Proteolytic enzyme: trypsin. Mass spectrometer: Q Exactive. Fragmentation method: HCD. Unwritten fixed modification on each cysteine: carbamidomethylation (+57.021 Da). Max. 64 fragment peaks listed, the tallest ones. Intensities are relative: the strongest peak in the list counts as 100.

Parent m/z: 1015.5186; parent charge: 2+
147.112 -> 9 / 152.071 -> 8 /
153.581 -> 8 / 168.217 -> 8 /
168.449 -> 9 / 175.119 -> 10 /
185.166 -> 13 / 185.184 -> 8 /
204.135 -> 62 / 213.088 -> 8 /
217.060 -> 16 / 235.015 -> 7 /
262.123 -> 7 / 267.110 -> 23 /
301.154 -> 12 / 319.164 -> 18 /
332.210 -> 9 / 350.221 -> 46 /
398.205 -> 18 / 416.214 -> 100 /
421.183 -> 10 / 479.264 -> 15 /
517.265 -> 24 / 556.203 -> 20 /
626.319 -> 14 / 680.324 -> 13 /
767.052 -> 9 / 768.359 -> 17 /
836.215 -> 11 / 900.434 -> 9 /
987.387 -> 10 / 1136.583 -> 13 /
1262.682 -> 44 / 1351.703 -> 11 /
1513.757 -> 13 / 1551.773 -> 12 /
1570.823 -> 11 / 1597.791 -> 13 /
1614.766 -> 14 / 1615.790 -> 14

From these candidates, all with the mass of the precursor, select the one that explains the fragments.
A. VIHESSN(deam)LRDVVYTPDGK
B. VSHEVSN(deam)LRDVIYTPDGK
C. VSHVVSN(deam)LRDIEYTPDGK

Candidate A. Number of matched b and y ions: 13 for A, 7 for B and 7 for C.

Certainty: 99%
Explained peaks:
416.21  y4
204.14  y2
350.22  b3
1262.68  y11
517.27  y5
267.11  internal HE
398.21  y4-H2O
319.16  y3
768.36  b7
479.26  b4
626.32  b11²⁺
1513.76  b13
680.32  y6
1597.79  b14-NH3
185.17  a2
1551.77  y14
301.15  y3-H2O
900.43  y16-H2O²⁺
147.11  y1
332.21  b3-H2O
213.09  internal PD